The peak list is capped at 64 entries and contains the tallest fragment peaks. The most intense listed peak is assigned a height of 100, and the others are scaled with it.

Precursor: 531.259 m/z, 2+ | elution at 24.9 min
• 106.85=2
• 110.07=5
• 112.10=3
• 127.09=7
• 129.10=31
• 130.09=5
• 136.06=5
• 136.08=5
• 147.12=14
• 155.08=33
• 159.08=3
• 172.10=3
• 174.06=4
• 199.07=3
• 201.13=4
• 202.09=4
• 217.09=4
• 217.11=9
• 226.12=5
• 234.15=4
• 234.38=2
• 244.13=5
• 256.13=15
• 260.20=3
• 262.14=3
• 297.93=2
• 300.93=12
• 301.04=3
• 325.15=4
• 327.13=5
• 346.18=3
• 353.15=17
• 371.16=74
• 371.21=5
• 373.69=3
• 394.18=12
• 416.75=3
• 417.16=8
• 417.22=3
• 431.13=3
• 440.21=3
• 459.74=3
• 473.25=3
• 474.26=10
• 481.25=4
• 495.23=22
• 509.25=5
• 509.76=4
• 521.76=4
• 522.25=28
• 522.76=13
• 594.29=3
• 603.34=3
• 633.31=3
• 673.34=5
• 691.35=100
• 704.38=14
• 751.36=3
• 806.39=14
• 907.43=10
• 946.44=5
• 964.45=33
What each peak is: a2 (127.09), y1-18 (129.10), y1-17 (130.09), y1 (147.12), b2 (155.08), internal GT (159.08), internal VT (201.13), y2 (234.15), b3 (256.13), y6(2+) (346.18), b4-18 (353.15), b4 (371.16), y3 (394.18), y4 (495.23), p-18(2+) (522.25), y6-18 (673.34), y6 (691.35), y7 (806.39), y8 (907.43), y9-18 (946.44), y9 (964.45)
Assignment: PGTDPVTC(+57.02)SK
Confidence in the match: near certain, 99%
Mods: carbamidomethylation on C8 | Theoretical neutral mass: 1060.4859 Da | Share of listed intensity explained: 70% | Source protein: Chaperone protein DnaJ (dnaJ, A0AAW9K179) | Species: Carnobacterium maltaromaticum | Order taken from the database: P5-V6

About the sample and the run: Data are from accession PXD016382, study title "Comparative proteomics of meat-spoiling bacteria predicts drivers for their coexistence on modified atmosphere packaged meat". Conditions of this sample: material: bacterial cells; medium: meat simulation medium; time: exponential growth phase. Enzyme used for proteolysis: trypsin. Peptides were fragmented with HCD and the spectra were recorded on Q Exactive HF-X.